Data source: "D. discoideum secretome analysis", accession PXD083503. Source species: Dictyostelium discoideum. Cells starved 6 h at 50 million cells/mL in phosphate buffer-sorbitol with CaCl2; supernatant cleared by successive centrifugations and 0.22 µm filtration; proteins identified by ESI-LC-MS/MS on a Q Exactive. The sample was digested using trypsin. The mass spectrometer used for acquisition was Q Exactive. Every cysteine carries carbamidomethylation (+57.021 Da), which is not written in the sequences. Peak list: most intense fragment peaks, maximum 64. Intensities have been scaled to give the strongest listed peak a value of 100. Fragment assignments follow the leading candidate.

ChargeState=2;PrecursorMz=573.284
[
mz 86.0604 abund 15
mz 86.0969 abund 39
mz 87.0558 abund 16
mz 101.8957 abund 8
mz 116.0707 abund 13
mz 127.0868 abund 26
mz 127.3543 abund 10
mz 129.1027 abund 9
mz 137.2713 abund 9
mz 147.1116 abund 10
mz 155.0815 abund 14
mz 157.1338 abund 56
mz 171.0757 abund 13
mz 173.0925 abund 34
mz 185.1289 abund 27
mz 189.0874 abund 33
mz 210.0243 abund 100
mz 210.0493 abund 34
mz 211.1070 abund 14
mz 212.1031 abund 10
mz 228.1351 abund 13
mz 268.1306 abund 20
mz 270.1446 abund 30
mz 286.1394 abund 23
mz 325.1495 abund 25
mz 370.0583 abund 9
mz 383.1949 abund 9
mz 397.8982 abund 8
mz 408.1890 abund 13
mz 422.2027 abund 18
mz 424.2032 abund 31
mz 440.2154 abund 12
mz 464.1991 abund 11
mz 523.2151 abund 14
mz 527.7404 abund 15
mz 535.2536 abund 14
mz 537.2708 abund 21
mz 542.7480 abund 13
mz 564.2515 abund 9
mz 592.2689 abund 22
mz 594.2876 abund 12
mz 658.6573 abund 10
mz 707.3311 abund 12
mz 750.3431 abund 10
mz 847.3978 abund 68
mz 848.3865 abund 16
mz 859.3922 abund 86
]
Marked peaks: 147.1116 y1 +K, 408.1890 y3 +CT, 523.2151 y4 +D, 750.3431 y6 +NL, 847.3978 y7 +P, 424.2032 y7++, 185.1289 b2 +AL, 129.1027 y1-H2O, 157.1338 a2, 440.2154 int PNLD, 86.0969 imm L/I, 87.0558 imm N
Likeliest peptide: ALNPNLDCTK - 0.99
Theoretical neutral mass: 1144.5547 Da
Intensity explained: 30%
Backbone bonds with an ion: 6 of 9
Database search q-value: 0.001
Protein: Uncharacterized protein DDB_G0273701/DDB_G0273221 (DDB_G0273701, Q557A2)
Protein positions: 199-208
Protein's organism: Dictyostelium discoideum
Neutral mass: 1144.553 Da
Residues whose order the peaks leave open: A1-L2, N5-L6, C8-T9